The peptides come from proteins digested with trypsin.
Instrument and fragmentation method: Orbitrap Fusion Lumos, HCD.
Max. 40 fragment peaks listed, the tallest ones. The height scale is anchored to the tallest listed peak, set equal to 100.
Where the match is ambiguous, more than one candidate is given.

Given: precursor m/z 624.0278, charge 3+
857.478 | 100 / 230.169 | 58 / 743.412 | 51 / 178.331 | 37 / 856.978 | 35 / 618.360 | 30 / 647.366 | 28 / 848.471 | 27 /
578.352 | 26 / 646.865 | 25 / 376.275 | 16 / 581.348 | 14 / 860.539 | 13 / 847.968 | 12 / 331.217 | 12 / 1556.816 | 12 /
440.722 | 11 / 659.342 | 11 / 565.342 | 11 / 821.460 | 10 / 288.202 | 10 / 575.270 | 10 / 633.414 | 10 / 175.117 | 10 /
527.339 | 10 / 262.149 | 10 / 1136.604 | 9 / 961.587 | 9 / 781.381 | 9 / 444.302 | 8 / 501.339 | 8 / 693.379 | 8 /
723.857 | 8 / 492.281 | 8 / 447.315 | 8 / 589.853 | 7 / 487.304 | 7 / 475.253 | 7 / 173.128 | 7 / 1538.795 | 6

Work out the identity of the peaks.
230.169 (whole tag) | 376.275 (y1) | 447.315 (y2) | 487.304 (b2) | 578.352 (y3) | 646.865 (b7++) | 647.366 (b7++ isotope) | 693.379 (y4)

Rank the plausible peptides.
#1 EK(tmt)GK(tmt)FEDMAK(tmt) | 99%

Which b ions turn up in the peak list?
b2 and b7.

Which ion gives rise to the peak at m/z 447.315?
m/z 447.315 = y2; the last 2 residues (AK), charge 1+.

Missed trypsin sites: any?
Yes: after K2 and K4 (2 in all).